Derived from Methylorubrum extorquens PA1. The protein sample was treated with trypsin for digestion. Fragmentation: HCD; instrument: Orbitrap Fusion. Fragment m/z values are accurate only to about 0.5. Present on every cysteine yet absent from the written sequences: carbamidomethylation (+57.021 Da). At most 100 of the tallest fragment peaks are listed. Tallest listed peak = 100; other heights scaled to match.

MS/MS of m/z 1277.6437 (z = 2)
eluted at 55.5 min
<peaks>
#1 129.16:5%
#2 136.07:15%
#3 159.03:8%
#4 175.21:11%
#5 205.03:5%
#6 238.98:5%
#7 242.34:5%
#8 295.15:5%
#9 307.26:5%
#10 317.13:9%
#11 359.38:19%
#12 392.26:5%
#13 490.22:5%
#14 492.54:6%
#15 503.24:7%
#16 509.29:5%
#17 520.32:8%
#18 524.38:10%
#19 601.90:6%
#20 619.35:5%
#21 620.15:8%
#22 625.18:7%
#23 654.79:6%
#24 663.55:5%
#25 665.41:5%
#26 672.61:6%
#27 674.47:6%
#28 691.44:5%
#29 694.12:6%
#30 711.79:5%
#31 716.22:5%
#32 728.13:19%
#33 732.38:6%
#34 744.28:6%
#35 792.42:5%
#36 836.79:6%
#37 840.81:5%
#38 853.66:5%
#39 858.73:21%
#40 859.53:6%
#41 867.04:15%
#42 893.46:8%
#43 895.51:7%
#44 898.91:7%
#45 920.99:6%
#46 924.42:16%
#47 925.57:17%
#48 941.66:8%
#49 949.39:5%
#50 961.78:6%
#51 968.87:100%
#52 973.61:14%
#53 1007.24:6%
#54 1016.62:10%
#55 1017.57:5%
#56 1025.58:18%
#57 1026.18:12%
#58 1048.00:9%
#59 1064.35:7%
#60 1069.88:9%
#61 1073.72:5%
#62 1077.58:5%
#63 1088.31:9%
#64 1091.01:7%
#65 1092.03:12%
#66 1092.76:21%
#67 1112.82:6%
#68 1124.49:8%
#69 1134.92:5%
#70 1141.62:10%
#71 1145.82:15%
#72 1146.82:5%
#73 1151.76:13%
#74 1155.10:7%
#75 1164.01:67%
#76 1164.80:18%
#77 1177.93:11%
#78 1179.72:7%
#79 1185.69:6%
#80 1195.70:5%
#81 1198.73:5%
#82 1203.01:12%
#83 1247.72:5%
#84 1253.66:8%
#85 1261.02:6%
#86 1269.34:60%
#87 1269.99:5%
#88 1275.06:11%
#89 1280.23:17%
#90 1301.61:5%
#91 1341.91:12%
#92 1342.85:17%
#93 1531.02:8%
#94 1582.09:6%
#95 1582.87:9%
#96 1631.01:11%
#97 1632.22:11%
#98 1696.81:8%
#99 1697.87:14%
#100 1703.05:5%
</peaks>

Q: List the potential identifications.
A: IDYINPHATSTPVGDDKEIEAIR (prob. 99%)

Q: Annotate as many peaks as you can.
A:
175.21,y1
359.38,y3
858.73,y7
973.61,y8
1145.82,y10
1341.91,y12
1631.01,y15
968.87,y18++
1164.01,y21++
392.26,b3
619.35,b5
853.66,b7
924.42,b8
1025.58,b9
1112.82,b10
1696.81,b16
1016.62,y19-H2O++
1195.70,b11-H2O
1185.69,a11
136.07,imm. Y
859.53,y7 iso1
1146.82,y10 iso1

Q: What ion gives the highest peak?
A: Identity of m/z 968.87: y18++ - the last 18 residues (PHATSTPVGDDKEIEAIR), charge 2+.

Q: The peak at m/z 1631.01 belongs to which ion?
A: The ion y15 accounts for m/z 1631.01: the last 15 residues (TSTPVGDDKEIEAIR), charge 1+.

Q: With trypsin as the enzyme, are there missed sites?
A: After K17; 1 in total.